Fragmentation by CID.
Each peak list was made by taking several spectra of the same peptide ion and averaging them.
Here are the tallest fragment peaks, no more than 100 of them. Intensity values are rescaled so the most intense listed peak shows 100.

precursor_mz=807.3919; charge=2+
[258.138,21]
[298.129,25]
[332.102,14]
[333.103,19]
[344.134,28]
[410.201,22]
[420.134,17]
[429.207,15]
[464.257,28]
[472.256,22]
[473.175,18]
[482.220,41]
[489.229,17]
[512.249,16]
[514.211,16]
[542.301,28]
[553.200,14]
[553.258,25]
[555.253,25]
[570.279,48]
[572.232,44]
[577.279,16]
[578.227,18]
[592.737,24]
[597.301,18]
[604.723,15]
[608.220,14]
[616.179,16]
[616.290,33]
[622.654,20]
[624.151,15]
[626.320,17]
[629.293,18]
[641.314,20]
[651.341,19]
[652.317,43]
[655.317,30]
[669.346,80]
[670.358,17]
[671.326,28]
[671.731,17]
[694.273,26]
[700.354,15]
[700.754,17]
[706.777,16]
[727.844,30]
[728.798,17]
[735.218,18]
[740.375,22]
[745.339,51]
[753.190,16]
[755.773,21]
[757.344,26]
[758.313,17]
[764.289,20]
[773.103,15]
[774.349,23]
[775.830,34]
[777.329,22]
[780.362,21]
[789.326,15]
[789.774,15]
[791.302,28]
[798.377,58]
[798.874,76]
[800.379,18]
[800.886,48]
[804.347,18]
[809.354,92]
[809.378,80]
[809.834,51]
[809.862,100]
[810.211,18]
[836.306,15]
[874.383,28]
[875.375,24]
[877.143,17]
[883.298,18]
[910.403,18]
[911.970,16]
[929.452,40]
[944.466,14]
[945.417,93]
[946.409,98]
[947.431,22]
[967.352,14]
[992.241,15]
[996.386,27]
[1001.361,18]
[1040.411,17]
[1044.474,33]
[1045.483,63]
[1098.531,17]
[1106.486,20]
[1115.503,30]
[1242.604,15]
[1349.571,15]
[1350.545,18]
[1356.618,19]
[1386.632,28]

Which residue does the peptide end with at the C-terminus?
Alanine [A].

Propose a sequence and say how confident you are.
QVAEAAVAEESRDPAA, probability 99%

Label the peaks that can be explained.
y3 258.14
b4-H2O 410.20
b5-NH3 482.22
y5-NH3 512.25
y10-NH3^2 514.21
b6-NH3 553.26
b6 570.28
y6 616.29
b7-H2O 651.34
b7-NH3 652.32
b7 669.35
b7 13C 670.36
b8 740.38
y7 745.34
precursor-H2O^2 798.38
precursor-NH3^2 798.87
y8 874.38
y8 13C 875.38
y9 945.42
y9 13C 946.41
y10 1044.47
y11 1115.50
b13 1356.62
y14 1386.63

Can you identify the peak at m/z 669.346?
The signal at m/z 669.346 is annotated b7: the first 7 residues (QVAEAAV), charge 1+.

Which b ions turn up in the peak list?
b6, b7, b8 and b13.

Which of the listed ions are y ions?
y3, y6, y7, y8, y9, y10, y11 and y14.